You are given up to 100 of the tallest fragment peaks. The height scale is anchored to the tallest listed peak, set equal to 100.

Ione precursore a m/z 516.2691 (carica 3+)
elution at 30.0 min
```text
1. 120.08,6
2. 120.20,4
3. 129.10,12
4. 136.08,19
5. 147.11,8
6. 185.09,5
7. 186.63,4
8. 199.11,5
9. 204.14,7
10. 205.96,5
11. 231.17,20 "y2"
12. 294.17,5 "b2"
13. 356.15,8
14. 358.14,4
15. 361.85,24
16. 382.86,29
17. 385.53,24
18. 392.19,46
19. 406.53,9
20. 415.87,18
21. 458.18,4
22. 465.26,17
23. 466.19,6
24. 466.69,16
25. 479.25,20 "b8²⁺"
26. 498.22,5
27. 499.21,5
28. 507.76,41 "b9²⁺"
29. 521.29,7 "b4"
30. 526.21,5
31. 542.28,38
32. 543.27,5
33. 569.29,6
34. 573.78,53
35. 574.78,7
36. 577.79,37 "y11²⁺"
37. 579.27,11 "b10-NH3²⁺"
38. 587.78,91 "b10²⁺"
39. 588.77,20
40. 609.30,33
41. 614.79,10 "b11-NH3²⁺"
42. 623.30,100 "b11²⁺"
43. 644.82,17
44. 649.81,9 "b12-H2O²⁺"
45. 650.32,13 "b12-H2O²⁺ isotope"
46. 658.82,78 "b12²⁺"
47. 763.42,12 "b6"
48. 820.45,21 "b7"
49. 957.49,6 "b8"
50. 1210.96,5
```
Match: HRVQELGHGC[+57.0215]AALV (99%)
Mods: carbamidomethylation on C10; Chemical formula: C65H107N23O19S; Calculated monoisotopic mass: 1545.7834 Da; Error: +1.3 ppm; Explained intensity: 50%; Bonds covered: 10 of 13; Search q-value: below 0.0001; Protein: Talin-1 (TLN1, Q9Y490); Protein positions: 1918-1931; Termini: one end was not made by the enzyme

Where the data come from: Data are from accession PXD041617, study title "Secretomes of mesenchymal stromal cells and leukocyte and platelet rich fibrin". Biological source: Homo sapiens. Sample conditions: material: L-PRF conditioned medium; extract: conditioned medium, 3 kDa ultrafiltration. Proteins were subjected to digestion with trypsin. The measurements used LTQ Orbitrap Elite as the mass spectrometer and HCD for fragmentation.